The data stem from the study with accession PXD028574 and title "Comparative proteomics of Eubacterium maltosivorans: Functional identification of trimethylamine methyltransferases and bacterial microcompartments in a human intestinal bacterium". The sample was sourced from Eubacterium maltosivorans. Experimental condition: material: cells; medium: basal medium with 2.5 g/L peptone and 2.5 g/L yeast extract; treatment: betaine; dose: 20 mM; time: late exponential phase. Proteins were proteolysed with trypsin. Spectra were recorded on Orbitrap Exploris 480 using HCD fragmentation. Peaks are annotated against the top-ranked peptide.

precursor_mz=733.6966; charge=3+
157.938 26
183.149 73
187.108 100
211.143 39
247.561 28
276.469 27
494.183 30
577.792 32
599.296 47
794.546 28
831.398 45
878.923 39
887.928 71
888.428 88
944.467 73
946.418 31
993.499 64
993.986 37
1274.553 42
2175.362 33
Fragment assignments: 599.296 = y4+ | 831.398 = y6+ | 946.418 = y7+ | 1274.553 = y11+ | 887.928 = y16++ | 944.467 = y17++ | 878.923 = y16-H2O++ | 187.108 = a2+ | 183.149 = int(PL-CO) | 211.143 = int(PL) | 888.428 = y16++ isotope
First choice: DVPLSTALKADAADTMYFNR (0.90)
Modifications: none | Molecular formula: C96H151N25O32S | Mass error: +0.1 ppm | Share of listed intensity explained: 68% | Source protein: Peptidase M16 (CPZ25_006510, A0A4P9C6H6) | Position in protein: 893-912 | Protein's organism: Eubacterium maltosivorans | Precursor neutral mass: 2198.068 Da | Order not shown by the fragments: D1-P3, S5-K9, A10-A13, T15-M16, Y17-R20